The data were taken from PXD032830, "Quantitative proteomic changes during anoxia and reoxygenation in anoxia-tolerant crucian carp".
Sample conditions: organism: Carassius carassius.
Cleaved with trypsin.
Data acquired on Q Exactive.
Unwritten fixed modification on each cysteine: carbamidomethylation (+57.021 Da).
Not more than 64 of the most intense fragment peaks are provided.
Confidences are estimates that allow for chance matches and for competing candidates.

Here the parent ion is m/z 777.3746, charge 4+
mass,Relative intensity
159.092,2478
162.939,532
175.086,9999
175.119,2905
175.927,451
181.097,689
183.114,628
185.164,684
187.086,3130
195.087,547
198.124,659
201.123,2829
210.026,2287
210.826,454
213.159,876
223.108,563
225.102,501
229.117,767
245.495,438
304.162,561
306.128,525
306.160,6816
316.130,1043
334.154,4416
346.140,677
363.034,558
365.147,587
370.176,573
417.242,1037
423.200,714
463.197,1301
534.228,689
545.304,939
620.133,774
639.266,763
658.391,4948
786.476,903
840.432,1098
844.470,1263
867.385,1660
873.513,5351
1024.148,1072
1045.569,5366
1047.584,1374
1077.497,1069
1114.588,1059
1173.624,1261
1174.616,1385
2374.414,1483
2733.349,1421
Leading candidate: FWEVISDEHGIDPTGSYQGDSKLQLER (very likely, 90%)
Modifications: none
Formula: C137H204N36O47
Theoretical neutral mass: 3105.4680 Da
Cleavages seen: 11 of 26
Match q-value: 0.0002
Residues the ladder does not order: F1-W2, V4-Y17, G19-D20
Ions assigned:
mz,ion
159.092,W immonium
175.119,y1
183.114,int IS-H2O
185.164,int VI-CO
195.087,int HG
201.123,int IS
213.159,int VI
229.117,int EV
304.162,y2
306.160,a2
316.130,int WE
334.154,b2
417.242,y3
423.200,int HGID
463.197,b3
545.304,y4
658.391,y5
786.476,y6
873.513,y7
1045.569,y9
1173.624,y10